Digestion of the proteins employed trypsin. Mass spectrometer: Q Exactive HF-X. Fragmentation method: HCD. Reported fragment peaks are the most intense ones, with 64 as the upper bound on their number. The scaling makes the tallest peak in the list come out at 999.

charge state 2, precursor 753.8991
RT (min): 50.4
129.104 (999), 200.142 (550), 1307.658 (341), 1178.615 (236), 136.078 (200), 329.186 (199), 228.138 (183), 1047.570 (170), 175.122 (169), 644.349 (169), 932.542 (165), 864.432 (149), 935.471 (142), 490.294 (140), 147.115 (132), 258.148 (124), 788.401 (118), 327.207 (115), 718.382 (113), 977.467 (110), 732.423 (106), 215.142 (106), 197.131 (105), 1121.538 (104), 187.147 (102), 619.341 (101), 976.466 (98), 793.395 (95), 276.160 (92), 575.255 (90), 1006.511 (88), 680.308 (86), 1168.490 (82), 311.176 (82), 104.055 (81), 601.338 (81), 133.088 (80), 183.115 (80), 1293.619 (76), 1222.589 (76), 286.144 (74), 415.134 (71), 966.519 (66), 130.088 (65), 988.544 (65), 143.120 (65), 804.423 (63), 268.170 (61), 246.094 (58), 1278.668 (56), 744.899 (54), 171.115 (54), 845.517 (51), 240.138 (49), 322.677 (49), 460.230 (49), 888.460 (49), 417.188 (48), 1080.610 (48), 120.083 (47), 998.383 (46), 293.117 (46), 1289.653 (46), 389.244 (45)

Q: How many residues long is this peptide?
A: It has 13 residues.

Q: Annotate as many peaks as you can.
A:
104.055,immonium M
129.104,y1-H2O+
130.088,y1-NH3+
147.115,y1+
183.115,b2-NH3+
200.142,b2+
258.148,y2-H2O+
276.160,y2+
311.176,b3-H2O+
329.186,b3+
389.244,y3+
460.230,b4+
490.294,y4+
575.255,b5+
619.341,y5+
718.382,y12++
732.423,y6+
744.899,prec-H2O++
845.517,y7+
888.460,b8+
932.542,y8+
1047.570,y9+
1178.615,y10+
1289.653,y11-H2O+
1307.658,y11+

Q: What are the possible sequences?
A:
- AKEMDSLLETIEK (99%)
Probable second peptide in the scan: LTATDAAAINEFDR/2 at m/z 754.38, with y1+ 175.122, b2+ 215.142, y5+ 680.308, y6+ 793.395, y7+ 864.432, y8+ 935.471, y9+ 1006.511, y10+ 1121.538, y11+ 1222.589, y12+ 1293.619